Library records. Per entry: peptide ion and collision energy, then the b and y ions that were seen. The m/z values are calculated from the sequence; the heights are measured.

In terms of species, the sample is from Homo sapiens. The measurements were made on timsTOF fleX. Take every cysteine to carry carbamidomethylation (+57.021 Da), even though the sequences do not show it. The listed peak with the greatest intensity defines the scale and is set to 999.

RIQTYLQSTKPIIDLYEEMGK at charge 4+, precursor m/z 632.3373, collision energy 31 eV
662.362	176	b5
829.467	514	b14(2+)
869.407	169	y7
876.448	367	y15(2+)
903.505	257	b7
932.990	375	y16(2+)
984.434	999	y8
990.537	169	b8
1091.584	81	b9
1097.518	81	y9

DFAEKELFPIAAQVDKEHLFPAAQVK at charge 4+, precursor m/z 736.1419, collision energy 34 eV
741.409	533	y13(2+)
760.435	233	y7
833.404	999	b7
840.957	710	y15(2+)
873.519	433	y8
876.476	655	y16(2+)
933.018	300	y17(2+)
980.472	500	b8
981.544	555	y18(2+)
1035.021	599	b18(2+)
1091.563	599	b19(2+)
1139.621	111	y10

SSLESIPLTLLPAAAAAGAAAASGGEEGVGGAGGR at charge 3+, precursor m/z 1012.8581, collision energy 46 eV
928.499	450	b9
941.954	702	y24(2+)
945.438	110	y11
998.496	779	y25(2+)
1002.460	999	y12
1041.583	110	b10
1089.492	560	y13
1105.562	527	y27(2+)
1154.667	516	b11

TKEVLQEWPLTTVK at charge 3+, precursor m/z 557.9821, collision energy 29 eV
828.446	692	b7
844.493	307	y7
973.535	999	y8
1014.525	282	b8
1101.594	282	y9

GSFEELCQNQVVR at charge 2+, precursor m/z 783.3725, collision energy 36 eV
421.172	168	b4
501.314	267	y4
663.298	161	b6
743.416	192	y6
903.447	447	y7
951.388	149	b8
1016.531	999	y8
1065.431	354	b9
1145.573	223	y9
1193.489	161	b10

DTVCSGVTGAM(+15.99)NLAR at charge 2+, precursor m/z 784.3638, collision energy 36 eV
620.234	428	b6
820.351	190	b8
849.425	396	y8
948.409	999	b10
1005.515	888	y10
1092.547	174	y11

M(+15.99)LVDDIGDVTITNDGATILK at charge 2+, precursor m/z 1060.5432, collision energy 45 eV
590.249	161	b5
703.333	854	b6
875.382	693	b8
932.505	999	y9
974.450	919	b9
1045.589	644	y10
1075.498	709	b10
1146.636	644	y11

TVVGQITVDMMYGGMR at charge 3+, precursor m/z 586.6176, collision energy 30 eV
845.347	719	y7
913.499	200	b9
960.374	999	y8
1044.539	420	b10
1059.442	579	y9
1160.490	300	y10

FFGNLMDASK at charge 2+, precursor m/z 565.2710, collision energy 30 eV
778.376	18	y7
825.360	18	b7
835.398	116	y8
896.397	17	b8
982.466	999	y9
983.429	42	b9

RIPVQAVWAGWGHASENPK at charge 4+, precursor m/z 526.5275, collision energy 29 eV
577.273	383	y11(2+)
665.409	452	b6
839.401	999	y8
917.455	410	y17(2+)
930.469	616	b17(2+)
1025.480	657	y9
1082.501	753	y10
1153.538	575	y11

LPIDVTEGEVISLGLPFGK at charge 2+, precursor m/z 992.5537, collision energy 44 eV
818.477	302	y8
825.435	256	b8
931.561	999	y9
954.478	976	b9
1030.630	837	y10
1053.546	837	b10

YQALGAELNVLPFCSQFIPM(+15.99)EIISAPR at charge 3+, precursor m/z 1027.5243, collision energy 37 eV
733.352	90	b7
932.487	211	y8
954.971	474	y16(2+)
960.479	353	b9
1011.513	999	y17(2+)
1029.540	508	y9
1059.547	839	b10
1061.047	426	y18(2+)
1118.069	194	y19(2+)
1142.624	103	y10
1172.631	146	b11
1174.611	129	y20(2+)
1269.684	159	b12
1289.692	103	y11

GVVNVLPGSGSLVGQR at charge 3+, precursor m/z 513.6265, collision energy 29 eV
679.414	169	b7
716.405	999	y7
860.458	739	y9
957.511	661	y10
1070.595	739	y11

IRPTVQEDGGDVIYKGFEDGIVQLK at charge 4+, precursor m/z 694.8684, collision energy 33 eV
890.978	389	y16(2+)
919.488	375	y17(2+)
939.489	305	b8
977.002	999	y18(2+)
1041.523	652	y19(2+)